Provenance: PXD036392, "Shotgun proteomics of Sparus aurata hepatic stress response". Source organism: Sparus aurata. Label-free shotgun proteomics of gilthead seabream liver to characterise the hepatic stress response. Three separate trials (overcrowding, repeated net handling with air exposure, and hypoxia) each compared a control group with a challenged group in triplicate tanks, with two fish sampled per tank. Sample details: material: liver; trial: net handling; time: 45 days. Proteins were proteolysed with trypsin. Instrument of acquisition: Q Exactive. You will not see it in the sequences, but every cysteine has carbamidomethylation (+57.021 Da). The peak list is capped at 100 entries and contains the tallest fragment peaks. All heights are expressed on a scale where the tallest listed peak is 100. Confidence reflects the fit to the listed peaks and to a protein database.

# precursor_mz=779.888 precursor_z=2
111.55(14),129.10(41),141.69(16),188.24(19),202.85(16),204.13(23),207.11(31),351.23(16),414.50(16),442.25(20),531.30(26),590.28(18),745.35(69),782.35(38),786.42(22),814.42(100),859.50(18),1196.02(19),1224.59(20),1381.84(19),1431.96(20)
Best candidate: RFNLPGEPPESMGK
Estimated confidence: strong
Other possibilities: -
Formula: C68H107N19O21S | Share of listed intensity explained: 48% | Bond coverage: 4 of 13 | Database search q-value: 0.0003 | Taxon: Sparus aurata | Precursor neutral mass: 1557.761 Da | Residues whose order the peaks leave open: R1-L4, P5-E7, P8-S11, G13-K14
Ions assigned: 129.10 y1-H2O, 204.13 y2, 531.30 b4, 745.35 y7, 814.42 b7, 1224.59 b11